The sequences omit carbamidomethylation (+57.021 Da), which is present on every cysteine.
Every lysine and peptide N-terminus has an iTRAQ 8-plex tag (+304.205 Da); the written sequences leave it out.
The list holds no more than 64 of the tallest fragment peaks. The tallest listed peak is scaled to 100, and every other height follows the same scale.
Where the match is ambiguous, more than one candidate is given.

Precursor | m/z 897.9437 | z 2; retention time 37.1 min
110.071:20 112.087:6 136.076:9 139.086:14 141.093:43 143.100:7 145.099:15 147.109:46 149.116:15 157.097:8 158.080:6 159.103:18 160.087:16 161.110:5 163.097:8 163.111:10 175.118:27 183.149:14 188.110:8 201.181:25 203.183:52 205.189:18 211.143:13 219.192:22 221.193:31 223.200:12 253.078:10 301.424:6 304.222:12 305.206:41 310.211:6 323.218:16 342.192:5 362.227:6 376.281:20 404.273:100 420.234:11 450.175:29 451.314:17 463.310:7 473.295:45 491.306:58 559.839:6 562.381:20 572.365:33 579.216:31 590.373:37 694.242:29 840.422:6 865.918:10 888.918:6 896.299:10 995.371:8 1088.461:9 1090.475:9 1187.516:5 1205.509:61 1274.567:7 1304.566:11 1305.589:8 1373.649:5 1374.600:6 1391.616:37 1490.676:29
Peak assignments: 404.273: b1, 1205.509: y10, 491.306: b2, 473.295: b2-H2O, 590.373: b3, 1391.616: y12, 572.365: b3-H2O, 579.216: y4, 694.242: y5, 450.175: y3, 562.381: a3, 376.281: a1, 183.149: internal PI-CO, 211.143: internal PI, 1304.566: y11, 896.299: y7, 995.371: y8, 463.310: a2, 112.087: imm(R-NH3), 310.211: internal VPI, 888.918: p-H2O^2, 1374.600: y12-NH3, 1187.516: y10-H2O
Candidates:
#1 VSVPIVSDDECRD (confidence 0.99)
Formula: C67[13C]7H123N20[15N]O28S
Theoretical neutral mass: 1793.8772 Da
Precursor error: -2.4 ppm
Bonds covered: 8 of 12
Neutral mass: 1793.873 Da
Specificity: one end was not made by the enzyme
Residues whose order the peaks leave open: P4-I5, S7-D8, C11-D13

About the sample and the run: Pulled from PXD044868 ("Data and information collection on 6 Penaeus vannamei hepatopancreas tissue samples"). Source organism: Penaeus vannamei. Experimental condition: material: hepatopancreas; treatment: white spot syndrome virus infection; time: 12 h post infection. The protease used was trypsin. Acquisition was done on Q Exactive HF.